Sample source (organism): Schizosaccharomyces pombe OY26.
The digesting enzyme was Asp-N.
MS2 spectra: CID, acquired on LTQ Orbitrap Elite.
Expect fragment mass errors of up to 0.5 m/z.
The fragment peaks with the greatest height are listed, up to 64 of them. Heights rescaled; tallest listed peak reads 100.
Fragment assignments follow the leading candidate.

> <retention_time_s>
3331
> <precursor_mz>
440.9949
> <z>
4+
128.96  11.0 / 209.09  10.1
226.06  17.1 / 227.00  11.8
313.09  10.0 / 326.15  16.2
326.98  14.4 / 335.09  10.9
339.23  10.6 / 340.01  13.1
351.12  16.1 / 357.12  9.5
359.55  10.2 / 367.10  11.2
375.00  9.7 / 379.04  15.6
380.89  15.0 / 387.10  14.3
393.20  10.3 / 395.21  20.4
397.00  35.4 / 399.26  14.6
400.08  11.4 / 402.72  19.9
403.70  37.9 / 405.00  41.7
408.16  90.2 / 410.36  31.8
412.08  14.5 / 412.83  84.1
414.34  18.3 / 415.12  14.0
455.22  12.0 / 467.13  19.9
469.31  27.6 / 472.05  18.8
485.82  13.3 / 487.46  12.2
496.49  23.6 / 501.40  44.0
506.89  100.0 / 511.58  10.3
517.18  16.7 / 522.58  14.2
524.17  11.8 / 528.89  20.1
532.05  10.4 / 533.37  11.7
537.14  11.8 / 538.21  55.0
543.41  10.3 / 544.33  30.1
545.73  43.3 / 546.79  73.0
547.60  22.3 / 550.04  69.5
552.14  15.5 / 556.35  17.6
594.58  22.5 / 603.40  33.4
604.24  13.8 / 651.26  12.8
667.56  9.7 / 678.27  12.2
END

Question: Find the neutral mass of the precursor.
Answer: First m/z − 1.00728, then × 4: 1759.950 Da.

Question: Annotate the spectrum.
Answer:
y4	550.04
y5 +K	678.27
y8++ +EAI	496.49
y9++ +T	546.79
y10++ +L	603.40
y11++ +K	667.56
y13+++ +LA	506.89
b3 +DKL	357.12
b5 +AK	556.35
b9++	485.82
b3-H2O	339.23

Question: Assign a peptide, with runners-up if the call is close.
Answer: DKLAKLTEAIKEKC(cam)N [0.99]

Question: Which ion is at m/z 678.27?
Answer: m/z 678.27, ion y5, the last 5 residues (KEKCN), charge 1+.

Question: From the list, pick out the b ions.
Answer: b3, b5 and b9.